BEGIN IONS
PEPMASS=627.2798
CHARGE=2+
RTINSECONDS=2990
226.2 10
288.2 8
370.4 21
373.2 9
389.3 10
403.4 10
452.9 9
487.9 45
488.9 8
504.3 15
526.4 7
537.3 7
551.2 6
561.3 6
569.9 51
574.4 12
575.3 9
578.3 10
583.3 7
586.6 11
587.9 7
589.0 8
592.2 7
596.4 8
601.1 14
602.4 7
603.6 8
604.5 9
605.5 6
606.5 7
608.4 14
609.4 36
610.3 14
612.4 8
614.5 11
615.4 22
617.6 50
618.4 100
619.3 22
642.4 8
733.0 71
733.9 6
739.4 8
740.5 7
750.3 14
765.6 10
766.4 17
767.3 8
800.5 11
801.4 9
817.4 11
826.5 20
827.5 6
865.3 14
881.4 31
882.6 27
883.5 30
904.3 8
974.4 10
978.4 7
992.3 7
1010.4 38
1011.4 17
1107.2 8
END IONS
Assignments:
y3 389.3
y4 504.3
y5 619.3
y6 766.4
y7 881.4
y8 1010.4
y9²⁺ 569.9
b3 373.2
b6 750.3
b7 865.3
b8 978.4
y5-NH3 602.4
y8-H2O 992.3
b2-H2O 226.2
precursor-H2O²⁺ 618.4
y6 13C 767.3
y8 13C 1011.4
Peptide matches:
- DKEDFDDIEK: 0.99
PTMs: none | Elemental formula: C53H80N12O23 | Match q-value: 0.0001

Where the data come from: Sample source (organism): Magallana gigas. Protease used: trypsin. Fragmented by CID. The fragment scans are low resolution (about ±0.5 m/z).